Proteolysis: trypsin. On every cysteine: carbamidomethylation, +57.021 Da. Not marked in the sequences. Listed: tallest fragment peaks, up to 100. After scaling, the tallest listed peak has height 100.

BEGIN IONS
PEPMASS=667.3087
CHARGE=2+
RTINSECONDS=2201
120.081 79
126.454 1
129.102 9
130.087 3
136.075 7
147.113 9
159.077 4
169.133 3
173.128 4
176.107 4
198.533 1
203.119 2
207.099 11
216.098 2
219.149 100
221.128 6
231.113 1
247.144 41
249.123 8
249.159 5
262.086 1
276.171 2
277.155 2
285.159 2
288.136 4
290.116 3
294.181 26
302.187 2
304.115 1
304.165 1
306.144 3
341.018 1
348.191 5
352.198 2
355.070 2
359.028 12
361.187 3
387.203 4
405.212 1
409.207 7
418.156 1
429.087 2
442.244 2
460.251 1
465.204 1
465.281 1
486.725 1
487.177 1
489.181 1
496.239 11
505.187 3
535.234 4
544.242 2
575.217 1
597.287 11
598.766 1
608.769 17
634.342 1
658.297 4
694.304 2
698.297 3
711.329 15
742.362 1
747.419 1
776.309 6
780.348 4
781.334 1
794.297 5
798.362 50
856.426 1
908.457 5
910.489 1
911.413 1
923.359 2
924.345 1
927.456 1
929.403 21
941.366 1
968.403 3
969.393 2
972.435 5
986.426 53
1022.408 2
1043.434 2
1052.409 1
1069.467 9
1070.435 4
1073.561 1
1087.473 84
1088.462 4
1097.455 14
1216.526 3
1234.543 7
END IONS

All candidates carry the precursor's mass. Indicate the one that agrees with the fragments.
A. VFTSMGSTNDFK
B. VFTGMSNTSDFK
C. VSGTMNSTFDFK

Candidate B.

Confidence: 99%
Assigned peaks: 147.11: y1, 294.18: y2, 409.21: y3, 496.24: y4, 597.29: y5, 711.33: y6, 798.36: y7, 929.40: y8, 465.20: y8^2, 986.43: y9, 1087.47: y10, 544.24: y10^2, 1234.54: y11, 247.14: b2, 348.19: b3, 405.21: b4, 129.10: y1-H2O, 130.09: y1-NH3, 276.17: y2-H2O, 277.16: y2-NH3, 694.30: y6-NH3, 780.35: y7-H2O, 781.33: y7-NH3, 969.39: y9-NH3, 1069.47: y10-H2O, 1070.44: y10-NH3, 535.23: y10-H2O^2, 1216.53: y11-H2O, 608.77: y11-H2O^2, 387.20: b4-H2O, 219.15: a2, 658.30: parent-H2O^2, 159.08: int TG, 216.10: int NT, 221.13: int FT-CO, 231.11: int FT-H2O, 249.12: int FT, 288.14: int FTG-H2O, 290.12: int TGM, 304.12: int TSD, 306.14: int FTG, 418.16: int NTSD, 120.08: F immonium